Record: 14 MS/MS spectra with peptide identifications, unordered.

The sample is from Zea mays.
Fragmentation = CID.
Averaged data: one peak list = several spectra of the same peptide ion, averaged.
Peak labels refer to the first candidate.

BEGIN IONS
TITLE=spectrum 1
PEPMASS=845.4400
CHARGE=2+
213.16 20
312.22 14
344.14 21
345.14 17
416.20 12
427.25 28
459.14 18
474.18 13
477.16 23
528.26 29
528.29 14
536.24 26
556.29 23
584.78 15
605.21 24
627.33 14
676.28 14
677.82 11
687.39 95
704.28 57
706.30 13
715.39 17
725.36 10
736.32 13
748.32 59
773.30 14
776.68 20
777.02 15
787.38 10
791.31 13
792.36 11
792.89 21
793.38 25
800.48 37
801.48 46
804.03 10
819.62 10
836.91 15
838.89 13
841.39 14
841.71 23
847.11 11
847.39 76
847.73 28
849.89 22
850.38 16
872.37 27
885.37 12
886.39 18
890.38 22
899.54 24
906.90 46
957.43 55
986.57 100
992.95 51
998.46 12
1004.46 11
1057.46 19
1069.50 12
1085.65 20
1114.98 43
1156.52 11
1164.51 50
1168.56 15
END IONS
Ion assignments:
687.39	y7
800.48	y8 +L
899.54	y9 +V
986.57	y10 +S
1085.65	y11 +V
715.39	y14(2+) +SEQ
477.16	b4
605.21	b5 +Q
704.28	b6 +V
791.31	b7 +S
890.38	b8 +V
459.14	b4-18
773.30	b7-18
872.37	b8-18
676.28	a6
836.91	parent-17(2+)
345.14	internal SEQ
474.18	internal ESEQ
Possible peptides:
1. MESEQVSVLPASSVVK [high, 90%]

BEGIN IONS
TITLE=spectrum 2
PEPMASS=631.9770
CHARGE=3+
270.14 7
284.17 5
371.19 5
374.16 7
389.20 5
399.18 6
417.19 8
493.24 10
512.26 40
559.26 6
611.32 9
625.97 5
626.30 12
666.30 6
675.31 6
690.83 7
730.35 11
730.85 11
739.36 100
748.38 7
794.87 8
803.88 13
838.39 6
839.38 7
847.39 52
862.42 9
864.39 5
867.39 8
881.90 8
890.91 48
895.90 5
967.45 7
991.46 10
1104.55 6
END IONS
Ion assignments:
284.17	y2 +HK
512.26	y4 +PM
611.32	y5 +V
748.38	y6 +H
862.42	y7 +N
991.46	y8 +E
1104.55	y9 +L
626.30	y10(2+) +F
690.83	y11(2+) +E
739.36	y12(2+) +P
803.88	y13(2+) +E
847.39	y14(2+) +S
890.91	y15(2+) +S
417.19	b4
730.35	y12-18(2+)
730.85	y12-17(2+)
794.87	y13-18(2+)
838.39	y14-18(2+)
881.90	y15-18(2+)
270.14	b3-18
399.18	b4-18
389.20	a4
625.97	parent-18(3+)
374.16	internal PEF
Possible peptides:
1. LSSEPEFLENHVPMHK [very high, 99%]

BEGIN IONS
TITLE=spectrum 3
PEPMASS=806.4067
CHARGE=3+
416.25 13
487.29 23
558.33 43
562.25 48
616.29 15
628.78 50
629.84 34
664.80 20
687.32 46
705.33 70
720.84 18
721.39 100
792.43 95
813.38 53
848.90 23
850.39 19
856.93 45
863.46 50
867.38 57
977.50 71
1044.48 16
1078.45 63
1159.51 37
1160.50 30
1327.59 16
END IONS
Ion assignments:
416.25	y3 +QLR
487.29	y4 +A
558.33	y5 +A
721.39	y6 +Y
792.43	y7 +A
863.46	y8 +A
977.50	y9 +N
629.84	y12(2+) +PAL
856.93	y18(2+)
705.33	b8
1044.48	b13
1159.51	b14 +D
1327.59	b16 +PA
616.29	b7-18
687.32	b8-18
1160.50	b14 13C
Possible peptides:
1. LSGSTTSAPGGGADPALNAAYAAQLR [high, 90%]

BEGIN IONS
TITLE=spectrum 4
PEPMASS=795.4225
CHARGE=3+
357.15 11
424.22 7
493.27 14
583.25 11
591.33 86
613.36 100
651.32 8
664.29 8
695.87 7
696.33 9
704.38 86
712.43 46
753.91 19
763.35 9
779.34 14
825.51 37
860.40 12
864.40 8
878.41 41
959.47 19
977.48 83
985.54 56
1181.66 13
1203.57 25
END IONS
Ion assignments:
613.36	y5
712.43	y6 +V
825.51	y7 +I
985.54	y8 +C(cam)
493.27	y8(2+)
1181.66	y10 +PV
591.33	y10(2+)
704.38	y12(2+) +PE
753.91	y13(2+) +V
779.34	b7
878.41	b8 +V
977.48	b9 +V
1203.57	b11 +PE
860.40	b8-18
959.47	b9-18
357.15	internal PVC(cam)
583.25	internal PEPVC(cam)
696.33	internal PEPVC(cam)I
Possible peptides:
1. LTSFQSDVVPEPVC(cam)IVPVIER [high, 90%]

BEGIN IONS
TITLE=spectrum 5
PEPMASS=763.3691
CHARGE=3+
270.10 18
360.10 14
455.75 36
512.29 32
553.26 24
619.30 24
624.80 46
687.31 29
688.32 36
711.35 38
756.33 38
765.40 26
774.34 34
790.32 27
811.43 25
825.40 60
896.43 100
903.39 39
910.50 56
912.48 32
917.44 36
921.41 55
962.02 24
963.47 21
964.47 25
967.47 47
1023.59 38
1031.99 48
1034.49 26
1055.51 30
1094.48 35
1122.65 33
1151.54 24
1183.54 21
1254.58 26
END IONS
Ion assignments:
711.35	y6
825.40	y7 +N
896.43	y8 +A
967.47	y9 +A
1183.54	y11 +ES
1254.58	y12 +A
687.31	b6
774.34	b7 +S
921.41	b8 +F
1034.49	b9 +I
756.33	b7-18
903.39	b8-18
360.10	internal DDE
Possible peptides:
1. LTDDEISFIAESAANYSNLSK [high, 90%]

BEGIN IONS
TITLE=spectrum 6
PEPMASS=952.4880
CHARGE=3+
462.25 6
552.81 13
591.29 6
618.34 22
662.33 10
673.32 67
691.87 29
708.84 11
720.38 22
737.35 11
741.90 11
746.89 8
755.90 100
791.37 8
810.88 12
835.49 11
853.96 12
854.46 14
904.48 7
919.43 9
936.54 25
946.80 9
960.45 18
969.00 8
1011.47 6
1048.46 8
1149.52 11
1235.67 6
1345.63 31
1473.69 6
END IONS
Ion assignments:
462.25	y4
591.29	y5 +E
662.33	y6 +A
791.37	y7 +E
919.43	y8 +Q
1048.46	y9 +E
1149.52	y10 +T
1345.63	y12 +PV
673.32	y12(2+)
708.84	y13(2+) +A
1473.69	y14 +G
737.35	y14(2+)
810.88	y15(2+) +F
960.45	y18(2+) +PAM
835.49	b9
936.54	b10 +T
552.81	b12(2+) +PA
1235.67	b13 +M
618.34	b13(2+)
691.87	b14(2+) +F
720.38	b15(2+) +G
755.90	b16(2+) +A
853.96	b18(2+) +PV
904.48	b19(2+) +T
969.00	b20(2+) +E
746.89	b16-18(2+)
946.80	parent-17(3+)
854.46	b18(2+) 13C
Possible peptides:
1. PSLKPAAGITPAMFGAPVTEQEAEDLSK [very high, 99%]

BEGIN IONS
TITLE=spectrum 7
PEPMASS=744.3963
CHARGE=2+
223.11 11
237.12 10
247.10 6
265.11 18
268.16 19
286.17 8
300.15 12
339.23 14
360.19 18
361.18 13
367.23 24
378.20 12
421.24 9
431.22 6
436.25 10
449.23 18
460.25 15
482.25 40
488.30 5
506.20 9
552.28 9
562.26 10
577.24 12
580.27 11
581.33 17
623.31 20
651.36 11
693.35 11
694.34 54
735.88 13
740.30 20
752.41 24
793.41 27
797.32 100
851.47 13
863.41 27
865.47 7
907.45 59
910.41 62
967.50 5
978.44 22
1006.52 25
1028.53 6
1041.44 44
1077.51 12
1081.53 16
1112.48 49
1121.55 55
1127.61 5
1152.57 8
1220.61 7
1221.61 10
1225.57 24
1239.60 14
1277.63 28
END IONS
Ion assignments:
361.18	y3 +EGR
460.25	y4 +V
623.31	y5 +Y
694.34	y6 +A
793.41	y7 +V
907.45	y8 +N
1006.52	y9 +V
1121.55	y10 +D
1220.61	y11 +V
1277.63	y12 +G
268.16	b3 +PLG
367.23	b4 +V
482.25	b5 +D
581.33	b6 +V
865.47	b9 +NVA
1028.53	b10 +Y
1239.60	b12-17
339.23	a4
735.88	parent-17(2+)
1221.61	y11 13C
Possible peptides:
1. PLGVDVNVAYVEGR [very high, 99%]

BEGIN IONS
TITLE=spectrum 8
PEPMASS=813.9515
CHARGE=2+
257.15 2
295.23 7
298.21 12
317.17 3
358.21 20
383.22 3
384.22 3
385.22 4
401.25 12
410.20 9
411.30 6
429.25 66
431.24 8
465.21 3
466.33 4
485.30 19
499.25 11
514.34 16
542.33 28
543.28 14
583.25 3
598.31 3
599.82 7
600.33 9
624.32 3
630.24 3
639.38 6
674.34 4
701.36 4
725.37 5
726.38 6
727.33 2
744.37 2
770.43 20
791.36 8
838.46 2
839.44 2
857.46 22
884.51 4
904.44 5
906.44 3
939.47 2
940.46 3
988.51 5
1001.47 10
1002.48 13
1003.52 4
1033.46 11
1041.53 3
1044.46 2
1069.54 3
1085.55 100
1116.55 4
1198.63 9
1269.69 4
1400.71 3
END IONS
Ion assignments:
485.30	y4
988.51	y9
1085.55	y10 +P
543.28	y10(2+)
1198.63	y11 +L
599.82	y11(2+)
1269.69	y12 +A
1400.71	y13 +M
358.21	b3 +LIM
429.25	b4 +A
542.33	b5 +L
639.38	b6 +P
770.43	b7 +M
857.46	b8 +S
1041.53	b10 +PS
257.15	y2-18
839.44	b8-18
401.25	a4
514.34	a5
624.32	internal PSTPLQ
600.33	y11(2+) 13C
Possible peptides:
1. LIMALPMSPSTPLQK [very high, 99%]

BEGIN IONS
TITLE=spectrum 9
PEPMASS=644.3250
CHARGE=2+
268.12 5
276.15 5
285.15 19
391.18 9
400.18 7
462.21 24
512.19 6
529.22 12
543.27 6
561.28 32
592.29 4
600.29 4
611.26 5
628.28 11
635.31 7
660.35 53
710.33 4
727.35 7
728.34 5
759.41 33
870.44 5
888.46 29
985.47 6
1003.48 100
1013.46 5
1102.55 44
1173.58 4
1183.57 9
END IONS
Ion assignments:
276.15	y2 +EK
391.18	y3 +D
462.21	y4 +A
561.28	y5 +V
660.35	y6 +V
759.41	y7 +V
888.46	y8 +E
1003.48	y9 +D
1102.55	y10 +V
1173.58	y11 +A
285.15	b3 +NAV
400.18	b4 +D
529.22	b5 +E
628.28	b6 +V
727.35	b7 +V
543.27	y5-18
870.44	y8-18
985.47	y9-18
268.12	b3-17
512.19	b5-17
611.26	b6-17
710.33	b7-17
600.29	a6
635.31	parent-18(2+)
728.34	b7 13C
Possible peptides:
1. NAVDEVVVADEK [very high, 99%]

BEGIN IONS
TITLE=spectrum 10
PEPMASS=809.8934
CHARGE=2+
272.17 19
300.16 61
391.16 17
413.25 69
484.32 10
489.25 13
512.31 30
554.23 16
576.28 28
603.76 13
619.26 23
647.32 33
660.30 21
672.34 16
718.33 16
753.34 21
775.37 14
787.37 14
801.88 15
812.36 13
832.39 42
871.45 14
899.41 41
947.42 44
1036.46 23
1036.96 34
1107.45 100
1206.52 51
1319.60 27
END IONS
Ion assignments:
489.25	y4
576.28	y5 +S
647.32	y6 +A
775.37	y7 +Q
832.39	y8 +G
947.42	y9 +D
1107.45	y10 +C(cam)
554.23	y10(2+)
1206.52	y11 +V
603.76	y11(2+)
1319.60	y12 +L
660.30	y12(2+)
753.34	y13(2+) +W
300.16	b2 +LW
413.25	b3 +L
512.31	b4 +V
672.34	b5 +C(cam)
787.37	b6 +D
272.17	a2
484.32	a4
Possible peptides:
1. LWLVC(cam)DGQASGAWR [very high, 99%]

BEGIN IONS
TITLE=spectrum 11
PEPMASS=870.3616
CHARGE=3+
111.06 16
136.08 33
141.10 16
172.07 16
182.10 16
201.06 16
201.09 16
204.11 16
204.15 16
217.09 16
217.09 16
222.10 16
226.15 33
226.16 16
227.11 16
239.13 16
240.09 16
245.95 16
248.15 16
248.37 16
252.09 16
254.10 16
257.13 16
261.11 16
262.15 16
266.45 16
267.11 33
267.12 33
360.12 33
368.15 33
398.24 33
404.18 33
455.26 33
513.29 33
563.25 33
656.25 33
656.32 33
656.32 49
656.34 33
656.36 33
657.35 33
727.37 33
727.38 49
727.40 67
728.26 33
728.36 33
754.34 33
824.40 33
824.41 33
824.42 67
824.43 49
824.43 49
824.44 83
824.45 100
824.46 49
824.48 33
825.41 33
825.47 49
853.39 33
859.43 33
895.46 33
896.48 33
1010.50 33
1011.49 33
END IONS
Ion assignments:
398.24	y4
455.26	y5 +G
656.34	y8 +GSG
727.37	y9 +A
824.43	y10 +P
895.46	y11 +A
1010.50	y12 +D
267.12	a2
136.08	imm. Y
896.48	y11 13C
1011.49	y12 13C
Possible peptides:
1. MYQGAGADMGGAGGMDEDAPAGSGGPGPK [high, 90%]

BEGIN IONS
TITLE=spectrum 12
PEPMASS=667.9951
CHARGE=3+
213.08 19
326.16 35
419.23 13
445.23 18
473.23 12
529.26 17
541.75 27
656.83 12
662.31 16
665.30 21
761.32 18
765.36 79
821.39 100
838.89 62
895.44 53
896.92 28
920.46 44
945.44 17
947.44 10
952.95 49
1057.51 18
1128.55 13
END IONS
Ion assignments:
419.23	y3 +MLR
665.30	y5 +MD
821.39	y7 +GV
920.46	y8 +V
1057.51	y9 +H
529.26	y9(2+)
1128.55	y10 +A
656.83	y12(2+) +AL
765.36	y14(2+) +GC(cam)
838.89	y15(2+) +F
895.44	y16(2+) +L
952.95	y17(2+) +D
213.08	b2 +PD
326.16	b3 +L
473.23	b4 +F
761.32	b7 +GC(cam)A
945.44	b9 +LA
541.75	b10(2+) +H
445.23	a4
662.31	parent-17(3+)
Possible peptides:
1. PDLFGC(cam)ALAHVGVMDMLR [very high, 99%]

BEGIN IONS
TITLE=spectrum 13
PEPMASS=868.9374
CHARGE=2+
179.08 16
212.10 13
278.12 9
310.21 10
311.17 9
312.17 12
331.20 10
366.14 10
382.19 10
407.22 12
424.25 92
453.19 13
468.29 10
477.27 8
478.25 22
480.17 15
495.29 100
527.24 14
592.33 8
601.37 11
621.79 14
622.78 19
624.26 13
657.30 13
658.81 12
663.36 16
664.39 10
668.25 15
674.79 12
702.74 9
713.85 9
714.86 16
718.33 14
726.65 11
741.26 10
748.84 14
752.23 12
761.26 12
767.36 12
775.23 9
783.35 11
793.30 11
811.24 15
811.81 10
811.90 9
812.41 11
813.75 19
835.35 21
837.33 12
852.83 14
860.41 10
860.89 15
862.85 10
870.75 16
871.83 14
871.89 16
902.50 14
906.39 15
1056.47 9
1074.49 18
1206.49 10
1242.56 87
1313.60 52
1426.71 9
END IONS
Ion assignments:
835.35	y11
906.39	y12 +A
1074.49	y14 +PA
1242.56	y16 +PA
621.79	y16(2+)
1313.60	y17 +A
657.30	y17(2+)
1426.71	y18 +L
713.85	y18(2+)
811.90	y20(2+) +PV
212.10	b2 +NP
311.17	b3 +V
424.25	b4 +L
495.29	b5 +A
592.33	b6 +P
663.36	b7 +A
902.50	b10 +PAA
1056.47	y14-18
407.22	b4-17
477.27	b5-18
478.25	b5-17
860.41	parent-17(2+)
310.21	internal PVL
812.41	y20(2+) 13C
Possible peptides:
1. NPVLAPAPAASGGSGSGGGGR [high, 90%]

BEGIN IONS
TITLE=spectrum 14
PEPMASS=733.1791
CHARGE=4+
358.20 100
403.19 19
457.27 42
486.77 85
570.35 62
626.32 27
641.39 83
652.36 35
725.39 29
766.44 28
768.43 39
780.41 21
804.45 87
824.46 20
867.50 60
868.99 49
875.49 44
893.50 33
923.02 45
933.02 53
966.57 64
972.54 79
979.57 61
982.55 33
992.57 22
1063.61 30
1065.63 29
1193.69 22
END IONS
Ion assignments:
358.20	y4
457.27	y5 +V
570.35	y6 +I
641.39	y7 +A
804.45	y8 +Y
875.49	y9 +A
972.54	y10 +P
486.77	y10(2+)
868.99	y17(2+)
933.02	y19(2+) +GA
982.55	y20(2+) +V
768.43	b7
867.50	b8 +V
966.57	b9 +V
1065.63	b10 +V
1193.69	b12 +GA
923.02	b18(2+)
979.57	b19(2+) +L
1063.61	b21(2+) +PA
403.19	internal PAYA
626.32	internal PLGQMV
652.36	internal PSKPLE
Possible peptides:
1. LKPLGQMVVVGAPSKPLELPAYAIVPGGK [high, 90%]